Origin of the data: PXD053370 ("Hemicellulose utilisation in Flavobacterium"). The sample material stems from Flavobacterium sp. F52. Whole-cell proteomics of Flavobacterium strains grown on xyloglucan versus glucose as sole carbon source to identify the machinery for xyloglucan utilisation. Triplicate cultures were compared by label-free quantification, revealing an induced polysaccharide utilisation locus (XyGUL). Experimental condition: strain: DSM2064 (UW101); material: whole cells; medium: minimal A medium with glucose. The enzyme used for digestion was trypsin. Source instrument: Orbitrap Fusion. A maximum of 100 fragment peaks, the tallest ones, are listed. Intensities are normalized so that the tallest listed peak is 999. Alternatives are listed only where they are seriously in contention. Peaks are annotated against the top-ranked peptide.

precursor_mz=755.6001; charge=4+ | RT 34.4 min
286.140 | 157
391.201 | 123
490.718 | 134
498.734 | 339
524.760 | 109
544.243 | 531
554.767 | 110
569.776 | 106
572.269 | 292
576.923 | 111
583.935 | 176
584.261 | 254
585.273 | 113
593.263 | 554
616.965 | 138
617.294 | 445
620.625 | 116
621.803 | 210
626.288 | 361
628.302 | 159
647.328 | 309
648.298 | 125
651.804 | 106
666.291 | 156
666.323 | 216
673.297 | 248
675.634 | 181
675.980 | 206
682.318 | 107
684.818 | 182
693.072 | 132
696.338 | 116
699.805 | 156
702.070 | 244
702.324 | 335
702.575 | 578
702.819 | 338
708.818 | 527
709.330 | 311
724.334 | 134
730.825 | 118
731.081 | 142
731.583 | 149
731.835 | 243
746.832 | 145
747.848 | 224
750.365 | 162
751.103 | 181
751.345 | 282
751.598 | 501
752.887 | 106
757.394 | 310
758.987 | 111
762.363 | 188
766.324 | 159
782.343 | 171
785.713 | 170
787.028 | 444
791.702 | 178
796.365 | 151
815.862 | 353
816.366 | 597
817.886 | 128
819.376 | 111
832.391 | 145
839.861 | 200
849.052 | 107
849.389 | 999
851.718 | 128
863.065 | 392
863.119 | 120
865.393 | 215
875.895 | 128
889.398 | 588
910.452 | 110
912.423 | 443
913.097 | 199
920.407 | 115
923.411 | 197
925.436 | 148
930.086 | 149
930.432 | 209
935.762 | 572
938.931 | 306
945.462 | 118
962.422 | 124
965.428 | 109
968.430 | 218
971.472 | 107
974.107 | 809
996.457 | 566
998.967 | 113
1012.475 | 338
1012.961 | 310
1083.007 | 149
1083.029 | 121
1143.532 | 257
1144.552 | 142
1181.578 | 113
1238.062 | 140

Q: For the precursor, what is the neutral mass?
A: 3018.371 Da; that is (m/z − 1.00728) times 4.

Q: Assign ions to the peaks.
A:
m/z 286.14: b3
m/z 498.73: y8++
m/z 524.76: b9++
m/z 544.24: b14+++
m/z 572.27: y9++
m/z 576.92: y14+++
m/z 593.26: b15+++
m/z 621.80: y10++
m/z 626.29: b16+++
m/z 647.33: y5
m/z 702.07: y23++++
m/z 702.32: y23++++ 13C
m/z 702.58: y23++++ 13C2
m/z 702.82: y23++++ 13C3
m/z 724.33: b18+++
m/z 751.10: p-H2O++++
m/z 751.35: p-NH3++++
m/z 751.60: p-NH3++++ 13C
m/z 762.36: y6
m/z 787.03: y19+++
m/z 791.70: b20+++
m/z 815.86: b14++
m/z 816.37: b14++ 13C
m/z 849.39: y7
m/z 863.07: y21+++
m/z 889.40: b15++
m/z 920.41: b23+++
m/z 930.43: b16-NH3++
m/z 935.76: y23+++
m/z 938.93: b16++
m/z 974.11: y24+++
m/z 996.46: y8
m/z 1012.48: b17++
m/z 1143.53: y9

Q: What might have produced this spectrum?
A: VDAFIDHHLQDSHDFVFFSDEKENK [0.99]